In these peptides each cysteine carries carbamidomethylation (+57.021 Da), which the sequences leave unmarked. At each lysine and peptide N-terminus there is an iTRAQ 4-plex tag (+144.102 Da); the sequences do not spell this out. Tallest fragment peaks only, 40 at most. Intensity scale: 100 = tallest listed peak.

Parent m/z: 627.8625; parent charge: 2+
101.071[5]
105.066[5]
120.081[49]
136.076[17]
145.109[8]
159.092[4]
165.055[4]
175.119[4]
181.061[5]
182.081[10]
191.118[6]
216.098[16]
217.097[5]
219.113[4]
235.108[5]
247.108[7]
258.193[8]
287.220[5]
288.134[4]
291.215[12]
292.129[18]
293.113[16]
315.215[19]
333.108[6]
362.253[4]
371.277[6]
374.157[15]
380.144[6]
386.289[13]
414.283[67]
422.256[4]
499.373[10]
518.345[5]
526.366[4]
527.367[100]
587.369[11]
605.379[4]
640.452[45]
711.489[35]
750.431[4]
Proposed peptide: GLVLIAFSQY [99%]
Monoisotopic mass: 1253.7142 Da; Mass error: -3.0 ppm; Matched intensity: 80%; Bond coverage: 6 of 9; Measured neutral mass: 1253.710 Da; Cleavage: one end was not made by the enzyme; Order not shown by the fragments: G1-L2, F7-Q9
Assignments:
- 527.367: b4
- 414.283: b3
- 120.081: imm. F
- 640.452: b5
- 711.489: b6
- 315.215: b2
- 292.129: y2-H2O
- 136.076: imm. Y
- 293.113: y2-NH3
- 216.098: int SQ
- 386.289: a3
- 182.081: y1
- 499.373: a4
- 145.109: intact tag
- 380.144: y3-NH3
- 191.118: int AF-CO
- 101.071: imm. Q
- 235.108: int FS
- 287.220: a2
- 217.097: int FS-H2O
- 219.113: int AF

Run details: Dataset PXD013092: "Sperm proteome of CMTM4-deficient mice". The sample was obtained from Mus musculus. Sample details: material: sperm; itraq mix: Cmtm4 knockout and wild type. The peptides result from digestion with trypsin. The peptides were measured on Q Exactive.